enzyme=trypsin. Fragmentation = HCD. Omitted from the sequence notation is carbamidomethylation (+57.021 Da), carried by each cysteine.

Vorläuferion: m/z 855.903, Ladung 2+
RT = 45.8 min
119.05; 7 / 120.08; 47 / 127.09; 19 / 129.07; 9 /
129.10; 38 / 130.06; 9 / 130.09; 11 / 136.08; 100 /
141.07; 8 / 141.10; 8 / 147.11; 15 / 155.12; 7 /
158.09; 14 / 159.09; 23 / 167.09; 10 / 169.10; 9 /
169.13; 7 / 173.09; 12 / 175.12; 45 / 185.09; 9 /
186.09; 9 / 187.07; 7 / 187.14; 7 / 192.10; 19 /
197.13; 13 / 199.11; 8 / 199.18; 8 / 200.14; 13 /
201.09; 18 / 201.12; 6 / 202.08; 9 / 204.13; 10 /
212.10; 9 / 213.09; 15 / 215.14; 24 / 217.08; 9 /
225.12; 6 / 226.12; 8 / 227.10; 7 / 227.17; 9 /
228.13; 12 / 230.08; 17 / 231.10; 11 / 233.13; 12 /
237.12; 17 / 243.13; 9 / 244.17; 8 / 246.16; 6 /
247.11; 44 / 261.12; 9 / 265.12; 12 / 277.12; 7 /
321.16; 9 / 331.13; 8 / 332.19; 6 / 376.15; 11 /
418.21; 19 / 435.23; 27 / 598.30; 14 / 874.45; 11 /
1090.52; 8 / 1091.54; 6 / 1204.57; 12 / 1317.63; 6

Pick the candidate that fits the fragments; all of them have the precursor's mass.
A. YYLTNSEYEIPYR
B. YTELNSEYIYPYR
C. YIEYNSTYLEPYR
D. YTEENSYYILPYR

B

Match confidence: 99%
Labelled peaks:
y1+ +R: 175.12
y3+ +PY: 435.23
y4+ +Y: 598.30
y6+ +YI: 874.45
y8+ +SE: 1090.52
y9+ +N: 1204.57
y10+ +L: 1317.63
b2+ +YT: 265.12
y1-NH3+: 158.09
y2-NH3+: 321.16
y3-NH3+: 418.21
b2-H2O+: 247.11
b3-H2O+: 376.15
a2+: 237.12
internal NSE: 331.13
imm(Y): 136.08